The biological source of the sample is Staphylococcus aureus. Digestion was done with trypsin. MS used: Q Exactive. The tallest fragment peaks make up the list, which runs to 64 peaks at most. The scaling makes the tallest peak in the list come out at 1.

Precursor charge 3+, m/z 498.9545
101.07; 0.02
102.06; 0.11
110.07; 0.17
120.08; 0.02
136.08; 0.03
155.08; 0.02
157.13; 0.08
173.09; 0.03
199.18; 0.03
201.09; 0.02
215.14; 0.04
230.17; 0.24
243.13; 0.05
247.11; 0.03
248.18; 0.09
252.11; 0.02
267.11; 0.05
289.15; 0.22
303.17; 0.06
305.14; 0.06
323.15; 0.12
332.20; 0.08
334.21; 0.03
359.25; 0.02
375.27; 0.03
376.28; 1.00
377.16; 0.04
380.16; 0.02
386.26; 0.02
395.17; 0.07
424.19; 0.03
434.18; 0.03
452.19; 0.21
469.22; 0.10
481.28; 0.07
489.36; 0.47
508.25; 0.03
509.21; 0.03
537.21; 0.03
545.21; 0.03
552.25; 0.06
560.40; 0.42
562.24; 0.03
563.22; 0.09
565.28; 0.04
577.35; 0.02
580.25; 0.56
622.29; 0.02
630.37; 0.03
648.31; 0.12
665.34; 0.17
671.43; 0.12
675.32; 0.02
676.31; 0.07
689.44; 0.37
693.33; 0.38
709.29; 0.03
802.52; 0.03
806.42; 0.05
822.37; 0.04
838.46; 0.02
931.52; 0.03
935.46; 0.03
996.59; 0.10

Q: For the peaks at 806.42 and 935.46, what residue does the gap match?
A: The residue matching the gap of 129.04 is glutamate (E), residue mass 129.04.

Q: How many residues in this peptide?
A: Length: 11 residues.

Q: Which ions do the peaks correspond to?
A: y1 +K(tmt) = 376.28, y2 +I = 489.36, y3 +A = 560.40, y4 +E = 689.44, y5 +I = 802.52, b3 +ANH = 323.15, b4 +E = 452.19, b5 +Q = 580.25, b6 +I = 693.33, b7 +I = 806.42, b8 +E = 935.46, y1-NH3 = 359.25, y4-H2O = 671.43, b3-H2O = 305.14, b4-H2O = 434.18, b5-H2O = 562.24, b5-NH3 = 563.22, b6-H2O = 675.32, b6-NH3 = 676.31, a4 = 424.19, a5 = 552.25, a6 = 665.34, internal EA-CO = 173.09, internal EA = 201.09, internal IE-CO = 215.14, internal IE = 243.13, internal NH = 252.11, internal HE = 267.11, internal HEQ-H2O = 377.16, internal HEQ = 395.17, internal HEQI = 508.25, internal NHEQ = 509.21, imm(Q) = 101.07, imm(E) = 102.06, imm(H) = 110.07, tag ion = 230.17

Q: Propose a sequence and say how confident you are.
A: ANHEQIIEAIK(tmt)
Assignment confidence: 99%